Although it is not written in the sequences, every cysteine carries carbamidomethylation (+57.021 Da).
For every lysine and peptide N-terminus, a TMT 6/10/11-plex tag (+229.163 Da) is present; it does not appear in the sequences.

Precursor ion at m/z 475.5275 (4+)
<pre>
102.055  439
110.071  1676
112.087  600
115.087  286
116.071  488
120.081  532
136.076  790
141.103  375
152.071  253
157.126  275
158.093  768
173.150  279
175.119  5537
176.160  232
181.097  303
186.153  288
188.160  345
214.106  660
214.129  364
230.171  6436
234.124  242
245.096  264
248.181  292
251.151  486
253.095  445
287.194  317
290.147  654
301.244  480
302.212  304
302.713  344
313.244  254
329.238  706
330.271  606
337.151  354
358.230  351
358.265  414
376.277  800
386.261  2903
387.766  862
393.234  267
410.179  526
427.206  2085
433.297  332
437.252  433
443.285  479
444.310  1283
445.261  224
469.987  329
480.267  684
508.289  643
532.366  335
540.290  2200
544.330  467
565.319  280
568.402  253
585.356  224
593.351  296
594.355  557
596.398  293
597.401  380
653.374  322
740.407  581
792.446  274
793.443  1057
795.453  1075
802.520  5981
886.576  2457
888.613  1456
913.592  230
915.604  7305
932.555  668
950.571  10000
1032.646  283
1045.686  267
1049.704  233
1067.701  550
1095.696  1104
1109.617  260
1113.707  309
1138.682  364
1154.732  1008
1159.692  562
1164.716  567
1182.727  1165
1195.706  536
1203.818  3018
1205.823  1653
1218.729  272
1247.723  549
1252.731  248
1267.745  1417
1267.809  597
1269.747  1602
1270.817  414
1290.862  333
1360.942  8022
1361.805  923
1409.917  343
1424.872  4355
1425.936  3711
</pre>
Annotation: y1+ +R = 175.12 | y2+ +D = 290.15 | y3+ +H = 427.21 | y3++ = 214.11 | y4+ +L = 540.29 | y5+ +L = 653.37 | y6+ +S = 740.41 | b1+ +Q = 358.23 | b2+ +S = 445.26 | b3+ +K = 802.52 | b4+ +L = 915.60 | b6+ +PM[Oxidation] = 1159.69 | y1-NH3+ = 158.09 | y3-NH3+ = 410.18 | b6-CH4SO+ = 1095.70 | b7-CH4SO+ = 1182.73 | int(KLP) = 568.40 | immonium H = 110.07 | immonium R-NH3 = 112.09 | tag ion = 230.17
Sequence: QSKLPM[Oxidation]SLLHDR, probability 99%
PTMs: oxidation on M6; Chemical formula: C77[13C]8H145N21[15N]2O23S; Monoisotopic mass: 1898.0813 Da; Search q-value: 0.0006; Source protein: Nucleolar GTP-binding protein 2 (GNL2, Q13823); Precursor neutral mass: 1898.081 Da; Residues the ladder does not order: P5-M6

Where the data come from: The biological source of the sample is Homo sapiens. The sample: strain: iPSC line with NKX2-1 GFP and SFTPC tdTomato reporters; material: iPSC-derived alveolar epithelial type 2 cells; genotype: doxycycline-inducible KRAS G12D in AAVS1; extract: whole proteome; tmt mix: doxycycline vs vehicle. Digestion protease: trypsin. Spectra from Q Exactive HF-X. Where isotope peaks gave a fragment's charge, it was converted to its singly charged m/z.